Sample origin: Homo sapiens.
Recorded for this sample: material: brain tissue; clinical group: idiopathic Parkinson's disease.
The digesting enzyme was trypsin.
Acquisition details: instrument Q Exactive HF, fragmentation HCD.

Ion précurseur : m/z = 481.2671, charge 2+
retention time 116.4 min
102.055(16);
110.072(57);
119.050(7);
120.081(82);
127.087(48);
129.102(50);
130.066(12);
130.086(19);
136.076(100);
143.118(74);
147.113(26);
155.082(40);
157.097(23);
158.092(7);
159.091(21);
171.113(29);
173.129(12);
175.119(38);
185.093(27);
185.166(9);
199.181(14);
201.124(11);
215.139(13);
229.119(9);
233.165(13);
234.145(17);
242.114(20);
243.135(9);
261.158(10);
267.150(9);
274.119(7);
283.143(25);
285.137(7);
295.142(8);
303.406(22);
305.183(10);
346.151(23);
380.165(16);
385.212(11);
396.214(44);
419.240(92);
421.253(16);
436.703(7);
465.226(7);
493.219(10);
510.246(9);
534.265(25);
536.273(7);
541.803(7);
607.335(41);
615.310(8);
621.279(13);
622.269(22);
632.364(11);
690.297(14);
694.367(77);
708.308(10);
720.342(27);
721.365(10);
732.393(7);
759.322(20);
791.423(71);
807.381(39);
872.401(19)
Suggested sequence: AVPSWFVR
How sure: 99%
Modifications: none
Monoisotopic mass: 960.5181 Da
Explained intensity: 32%
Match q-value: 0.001
Taxon: Homo sapiens
Neutral mass: 960.520 Da
What each peak is:
* 120.081 = imm. F
* 143.118 = a2
* 158.092 = y1-NH3
* 159.091 = imm. W
* 171.113 = b2
* 175.119 = y1
* 396.214 = y6 2+
* 421.253 = y3
* 607.335 = y4
* 694.367 = y5
* 791.423 = y6